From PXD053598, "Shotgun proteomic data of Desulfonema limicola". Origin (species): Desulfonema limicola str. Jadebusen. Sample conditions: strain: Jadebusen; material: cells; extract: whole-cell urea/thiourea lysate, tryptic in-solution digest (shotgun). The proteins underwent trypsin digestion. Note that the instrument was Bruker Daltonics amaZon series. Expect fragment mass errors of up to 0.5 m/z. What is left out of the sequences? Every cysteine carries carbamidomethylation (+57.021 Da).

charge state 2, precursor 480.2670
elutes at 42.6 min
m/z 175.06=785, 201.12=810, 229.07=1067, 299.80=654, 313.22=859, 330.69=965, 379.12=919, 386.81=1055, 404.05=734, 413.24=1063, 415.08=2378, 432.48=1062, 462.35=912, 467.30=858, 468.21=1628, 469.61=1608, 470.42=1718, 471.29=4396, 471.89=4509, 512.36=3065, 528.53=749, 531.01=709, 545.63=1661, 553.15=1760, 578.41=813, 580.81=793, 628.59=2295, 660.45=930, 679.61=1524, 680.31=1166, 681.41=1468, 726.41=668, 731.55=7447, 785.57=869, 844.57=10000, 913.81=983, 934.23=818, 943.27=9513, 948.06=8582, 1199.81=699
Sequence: DLADLKER
Posterior probability: 0.99
Theoretical neutral mass: 958.5084 Da; Precursor mass error: +11.5 ppm; Residues whose order the peaks leave open: K6-E7
Labelled peaks:
m/z 175.06=785 = y1, 201.12=810 = a2, 229.07=1067 = b2, 299.80=654 = unknown, 313.22=859 = unknown, 330.69=965 = y5++, 379.12=919 = unknown, 386.81=1055 = unknown, 404.05=734 = unknown, 413.24=1063 = unknown, 415.08=2378 = b4, 432.48=1062 = y3, 462.35=912 = unknown, 467.30=858 = unknown, 468.21=1628 = unknown, 469.61=1608 = unknown, 470.42=1718 = unknown, 471.29=4396 = parent-H2O++, 471.89=4509 = unknown, 512.36=3065 = unknown, 528.53=749 = unknown, 531.01=709 = unknown, 545.63=1661 = y4, 553.15=1760 = unknown, 578.41=813 = unknown, 580.81=793 = unknown, 628.59=2295 = unknown, 660.45=930 = y5, 679.61=1524 = unknown, 680.31=1166 = unknown, 681.41=1468 = unknown, 726.41=668 = unknown, 731.55=7447 = y6, 785.57=869 = b7, 844.57=10000 = y7, 913.81=983 = unknown, 934.23=818 = unknown, 943.27=9513 = unknown, 948.06=8582 = unknown, 1199.81=699 = unknown